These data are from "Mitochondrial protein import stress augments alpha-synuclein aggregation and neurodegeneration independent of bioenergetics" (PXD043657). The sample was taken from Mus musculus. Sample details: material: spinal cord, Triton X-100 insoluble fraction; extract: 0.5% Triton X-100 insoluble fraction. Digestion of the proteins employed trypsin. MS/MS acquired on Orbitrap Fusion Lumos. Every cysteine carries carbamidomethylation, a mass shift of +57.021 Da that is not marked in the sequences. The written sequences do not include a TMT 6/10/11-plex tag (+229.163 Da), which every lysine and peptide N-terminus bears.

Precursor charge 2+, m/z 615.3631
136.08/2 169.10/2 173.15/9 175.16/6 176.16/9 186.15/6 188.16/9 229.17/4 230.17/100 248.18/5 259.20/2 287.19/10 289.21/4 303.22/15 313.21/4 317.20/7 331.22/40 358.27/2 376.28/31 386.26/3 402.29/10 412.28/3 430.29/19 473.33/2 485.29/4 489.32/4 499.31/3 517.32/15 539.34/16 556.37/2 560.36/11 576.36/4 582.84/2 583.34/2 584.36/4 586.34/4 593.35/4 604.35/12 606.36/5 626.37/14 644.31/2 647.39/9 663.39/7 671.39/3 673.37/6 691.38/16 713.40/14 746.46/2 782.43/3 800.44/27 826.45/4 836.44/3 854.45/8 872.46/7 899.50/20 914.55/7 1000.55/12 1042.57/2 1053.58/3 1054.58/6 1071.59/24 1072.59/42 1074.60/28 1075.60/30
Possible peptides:
  TVSSSYK (99%)
Mods: only the fixed ones | Calculated monoisotopic mass: 1228.7069 Da | Bonds covered: 6 of 6 | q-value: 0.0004 | Protein match: Neurofilament medium polypeptide (Nefm, P08553) | Position in protein: 47-53 | Neutral mass: 1228.712 Da | Specificity: one end was not made by the enzyme
Ions assigned: y1 +K (376.28), y2 +Y (539.34), y3 +S (626.37), y4 +S (713.40), y5 +S (800.44), y6 +V (899.50), b1 +T (331.22), b2 +V (430.29), b3 +S (517.32), b4 +S (604.35), b5 +S (691.38), b6 +Y (854.45), y1-H2O (358.27), y5-H2O (782.43), b2-H2O (412.28), b3-H2O (499.31), b4-H2O (586.34), b5-H2O (673.37), b6-H2O (836.44), a1 (303.22), a2 (402.29), a3 (489.32), a4 (576.36), a5 (663.39), a6 (826.45), precursor-H2O++ (606.36), immonium Y (136.08), whole tag (230.17)